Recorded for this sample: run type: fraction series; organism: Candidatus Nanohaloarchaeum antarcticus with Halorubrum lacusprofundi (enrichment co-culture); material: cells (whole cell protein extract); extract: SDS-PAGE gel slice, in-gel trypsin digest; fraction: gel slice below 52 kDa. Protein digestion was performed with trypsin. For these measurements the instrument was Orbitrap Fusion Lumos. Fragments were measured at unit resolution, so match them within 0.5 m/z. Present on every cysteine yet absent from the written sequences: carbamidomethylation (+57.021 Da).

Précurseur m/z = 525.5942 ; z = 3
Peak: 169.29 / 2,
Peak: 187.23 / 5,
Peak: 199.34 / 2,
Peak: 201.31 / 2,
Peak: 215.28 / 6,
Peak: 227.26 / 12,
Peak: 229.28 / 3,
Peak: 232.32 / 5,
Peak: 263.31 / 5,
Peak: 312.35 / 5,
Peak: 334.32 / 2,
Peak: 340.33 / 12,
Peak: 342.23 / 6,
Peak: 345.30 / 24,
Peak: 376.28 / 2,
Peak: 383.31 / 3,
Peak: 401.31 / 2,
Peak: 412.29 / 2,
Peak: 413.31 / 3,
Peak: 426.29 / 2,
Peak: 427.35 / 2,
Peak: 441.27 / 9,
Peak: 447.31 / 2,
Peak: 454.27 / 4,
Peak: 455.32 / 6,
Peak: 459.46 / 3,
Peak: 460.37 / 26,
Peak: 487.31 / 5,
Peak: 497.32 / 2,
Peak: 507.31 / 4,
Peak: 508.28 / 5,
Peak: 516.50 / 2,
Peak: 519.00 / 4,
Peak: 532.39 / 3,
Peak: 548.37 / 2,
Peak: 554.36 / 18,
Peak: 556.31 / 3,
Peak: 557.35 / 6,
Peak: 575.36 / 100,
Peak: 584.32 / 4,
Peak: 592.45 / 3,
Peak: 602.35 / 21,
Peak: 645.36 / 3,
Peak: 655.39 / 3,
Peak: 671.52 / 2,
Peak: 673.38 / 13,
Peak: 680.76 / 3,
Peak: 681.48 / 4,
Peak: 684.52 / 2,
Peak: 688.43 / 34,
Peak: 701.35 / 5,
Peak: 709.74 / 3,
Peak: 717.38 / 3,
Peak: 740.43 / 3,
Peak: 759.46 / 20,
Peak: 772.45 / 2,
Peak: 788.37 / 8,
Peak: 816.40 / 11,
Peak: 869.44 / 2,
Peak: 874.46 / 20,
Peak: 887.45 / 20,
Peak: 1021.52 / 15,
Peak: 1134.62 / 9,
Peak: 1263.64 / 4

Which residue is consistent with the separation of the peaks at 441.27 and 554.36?
With a residue mass of 113.08, leucine or isoleucine (L/I) matches the gap of 113.09.

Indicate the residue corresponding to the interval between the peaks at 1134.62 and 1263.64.
Peak-to-peak difference 129.02; matches glutamate (E), residue mass 129.04.

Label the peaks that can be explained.
y2 232.32; y3 345.30; y4 460.37; y5 575.36; y6 688.43; y7 759.46; y8 874.46; y9 1021.52; y10 1134.62; y11 1263.64; b3 312.35; b4 441.27; b5 554.36; b7 816.40; b8 887.45; y5-H2O 557.35; b8-H2O 869.44; a2 187.23; a6 673.38

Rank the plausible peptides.
1. VDPEIFDALDDLGR, probability 99%

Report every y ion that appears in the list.
y2, y3, y4, y5, y6, y7, y8, y9, y10 and y11.

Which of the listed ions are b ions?
b3, b4, b5, b7 and b8.